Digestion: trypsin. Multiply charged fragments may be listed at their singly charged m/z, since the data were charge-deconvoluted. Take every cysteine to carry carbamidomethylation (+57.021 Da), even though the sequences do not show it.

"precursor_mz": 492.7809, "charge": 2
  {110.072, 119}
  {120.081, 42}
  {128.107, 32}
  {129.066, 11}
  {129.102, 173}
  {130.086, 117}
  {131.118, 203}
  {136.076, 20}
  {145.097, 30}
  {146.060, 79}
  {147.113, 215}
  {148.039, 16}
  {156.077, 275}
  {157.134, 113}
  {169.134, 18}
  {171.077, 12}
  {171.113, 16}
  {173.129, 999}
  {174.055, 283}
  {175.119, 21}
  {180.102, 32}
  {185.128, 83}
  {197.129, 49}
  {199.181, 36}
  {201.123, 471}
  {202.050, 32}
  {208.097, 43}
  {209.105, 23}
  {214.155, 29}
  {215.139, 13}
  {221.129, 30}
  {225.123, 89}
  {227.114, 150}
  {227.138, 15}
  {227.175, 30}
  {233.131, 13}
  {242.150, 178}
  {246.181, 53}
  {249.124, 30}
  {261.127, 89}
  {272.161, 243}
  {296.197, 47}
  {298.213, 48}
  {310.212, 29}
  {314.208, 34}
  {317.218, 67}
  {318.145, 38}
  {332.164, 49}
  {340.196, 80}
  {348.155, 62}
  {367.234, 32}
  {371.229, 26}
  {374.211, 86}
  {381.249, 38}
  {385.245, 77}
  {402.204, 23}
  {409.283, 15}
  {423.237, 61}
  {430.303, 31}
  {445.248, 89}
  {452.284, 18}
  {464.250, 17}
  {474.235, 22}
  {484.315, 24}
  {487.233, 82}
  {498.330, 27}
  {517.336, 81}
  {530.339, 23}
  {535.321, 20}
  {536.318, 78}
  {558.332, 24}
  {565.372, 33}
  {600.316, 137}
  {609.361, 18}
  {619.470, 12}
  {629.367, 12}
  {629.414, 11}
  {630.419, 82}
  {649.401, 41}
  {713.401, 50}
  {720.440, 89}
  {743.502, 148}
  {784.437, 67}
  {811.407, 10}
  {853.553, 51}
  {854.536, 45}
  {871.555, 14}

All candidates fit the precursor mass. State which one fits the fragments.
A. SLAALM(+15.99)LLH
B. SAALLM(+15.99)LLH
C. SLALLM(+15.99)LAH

SLALLM(+15.99)LAH, option C.

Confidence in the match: 99%
Assigned peaks: 110.072 is immonium H | 156.077 is y1 | 157.134 is internal LA-CO | 173.129 is a2 | 185.128 is internal LA | 199.181 is internal LL-CO | 201.123 is b2 | 209.105 is y2-H2O | 227.114 is y2 | 227.175 is internal LL | 233.131 is internal LM(+15.99)-CO | 261.127 is internal LM(+15.99) | 272.161 is b3 | 298.213 is internal LAL | 332.164 is internal M(+15.99)LA | 340.196 is y3 | 367.234 is b4-H2O | 374.211 is internal LLM(+15.99) | 385.245 is b4 | 423.237 is y4-CH4SO | 445.248 is internal ALLM(+15.99) | 487.233 is y4 | 498.330 is b5 | 536.318 is y5-CH4SO | 600.316 is y5 | 649.401 is y6-CH4SO | 713.401 is y6 | 720.440 is y7-CH4SO | 784.437 is y7